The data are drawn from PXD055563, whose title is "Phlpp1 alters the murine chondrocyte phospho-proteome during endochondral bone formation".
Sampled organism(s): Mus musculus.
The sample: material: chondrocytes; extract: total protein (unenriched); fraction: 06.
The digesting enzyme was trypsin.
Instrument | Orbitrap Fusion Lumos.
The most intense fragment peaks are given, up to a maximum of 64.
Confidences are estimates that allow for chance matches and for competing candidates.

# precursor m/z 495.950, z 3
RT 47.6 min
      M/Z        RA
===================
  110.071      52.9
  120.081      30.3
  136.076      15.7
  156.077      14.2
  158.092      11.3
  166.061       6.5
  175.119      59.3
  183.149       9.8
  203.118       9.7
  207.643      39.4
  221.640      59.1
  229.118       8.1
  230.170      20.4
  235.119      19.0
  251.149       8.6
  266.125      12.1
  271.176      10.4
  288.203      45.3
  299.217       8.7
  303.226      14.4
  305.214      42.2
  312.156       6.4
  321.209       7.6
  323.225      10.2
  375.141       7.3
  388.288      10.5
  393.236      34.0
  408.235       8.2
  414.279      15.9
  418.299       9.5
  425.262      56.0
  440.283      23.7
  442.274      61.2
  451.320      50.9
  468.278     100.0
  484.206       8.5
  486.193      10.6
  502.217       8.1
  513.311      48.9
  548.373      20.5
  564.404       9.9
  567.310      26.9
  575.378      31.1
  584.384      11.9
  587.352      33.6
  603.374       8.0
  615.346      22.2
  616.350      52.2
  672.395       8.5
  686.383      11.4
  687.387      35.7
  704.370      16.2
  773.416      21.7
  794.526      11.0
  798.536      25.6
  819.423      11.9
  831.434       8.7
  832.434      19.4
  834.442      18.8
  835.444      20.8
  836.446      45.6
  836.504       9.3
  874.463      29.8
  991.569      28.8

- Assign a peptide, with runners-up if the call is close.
  [TMTpro]-HAVTGEAVELR (very strong, 99%)

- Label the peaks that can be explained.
  175.119 (y1); 288.203 (y2); 587.352 (y5); 773.416 (y7); 874.463 (y8); 442.274 (b1); 221.640 (b1²⁺); 513.311 (b2); 158.092 (y1-NH3); 271.176 (y2-NH3); 414.279 (a1); 584.384 (a3); 110.071 (Imm-H); 305.214 (whole tag)

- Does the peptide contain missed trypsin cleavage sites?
  No missed sites.

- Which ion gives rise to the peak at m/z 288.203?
  That's y2 at m/z 288.203, in other words the last 2 residues (LR), charge 1+.

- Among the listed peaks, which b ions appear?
  b1 and b2.